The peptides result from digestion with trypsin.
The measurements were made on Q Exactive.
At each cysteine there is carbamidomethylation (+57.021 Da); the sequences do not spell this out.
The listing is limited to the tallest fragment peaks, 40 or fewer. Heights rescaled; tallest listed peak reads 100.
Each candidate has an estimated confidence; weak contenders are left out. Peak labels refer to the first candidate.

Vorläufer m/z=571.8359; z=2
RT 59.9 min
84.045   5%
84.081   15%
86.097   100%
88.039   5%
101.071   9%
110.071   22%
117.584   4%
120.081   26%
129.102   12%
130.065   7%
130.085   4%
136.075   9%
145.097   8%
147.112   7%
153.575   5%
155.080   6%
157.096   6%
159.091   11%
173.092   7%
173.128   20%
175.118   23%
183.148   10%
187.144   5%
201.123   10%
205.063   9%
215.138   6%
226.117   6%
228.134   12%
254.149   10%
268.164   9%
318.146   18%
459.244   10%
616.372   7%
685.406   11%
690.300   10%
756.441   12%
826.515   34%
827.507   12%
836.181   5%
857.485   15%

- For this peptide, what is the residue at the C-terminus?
  Arginine, R.

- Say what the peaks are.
  immonium L/I at 86.097, immonium H at 110.071, immonium F at 120.081, a2 at 145.097, b2-H2O at 155.080, b2 at 173.092, y1 at 175.118, int(TL-CO) at 187.144, int(TL) at 215.138, b3-H2O at 268.164, y3 at 459.244, y5 at 685.406, y6 at 756.441, y7 at 857.485

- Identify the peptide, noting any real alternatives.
  ATLTALIHFR, secure

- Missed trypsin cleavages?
  None present.

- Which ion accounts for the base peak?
  The peak at m/z 86.097 belongs to immonium L/I, i.e. the immonium ion of leucine or isoleucine.

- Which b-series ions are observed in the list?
  b2.

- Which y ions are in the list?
  y1, y3, y5, y6 and y7.